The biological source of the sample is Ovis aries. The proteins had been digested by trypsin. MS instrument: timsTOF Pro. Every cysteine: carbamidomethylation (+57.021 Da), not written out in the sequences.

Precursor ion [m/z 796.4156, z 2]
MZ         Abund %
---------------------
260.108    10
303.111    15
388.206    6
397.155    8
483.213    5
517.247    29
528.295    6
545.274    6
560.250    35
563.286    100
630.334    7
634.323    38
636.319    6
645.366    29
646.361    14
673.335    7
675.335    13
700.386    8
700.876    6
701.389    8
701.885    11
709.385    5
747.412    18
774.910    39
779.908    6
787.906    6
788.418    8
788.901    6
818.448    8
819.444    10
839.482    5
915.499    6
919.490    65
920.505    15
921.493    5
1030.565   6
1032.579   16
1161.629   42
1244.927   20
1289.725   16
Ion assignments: 563.29 [y5], 634.32 [y6 +A], 747.41 [y7 +L], 818.45 [y8 +A], 919.49 [y9 +T], 1032.58 [y10 +I], 1161.63 [y11 +E], 1289.73 [y12 +K], 645.37 [y12^2], 709.39 [y13^2 +Q], 303.11 [b2 +[+43.0058]-MQ], 560.25 [b4 +KE], 673.34 [b5 +I], 545.27 [y5-H2O], 700.39 [y13-H2O^2], 700.88 [y13-NH3^2], 787.91 [precursor-NH3^2]
Candidate sequences:
1. [+43.0058]-MQKEITALAPSTMK (prob. 85%)
2. something unlisted (prob. 15%)
Modifications: carbamylation on the N-terminus; Monoisotopic mass: 1590.8109 Da; Precursor error: +3.6 ppm; Explained intensity: 63%; Cleavages seen: 9 of 13; Neutral mass: 1590.817 Da; Residues whose order the peaks leave open: P10-K14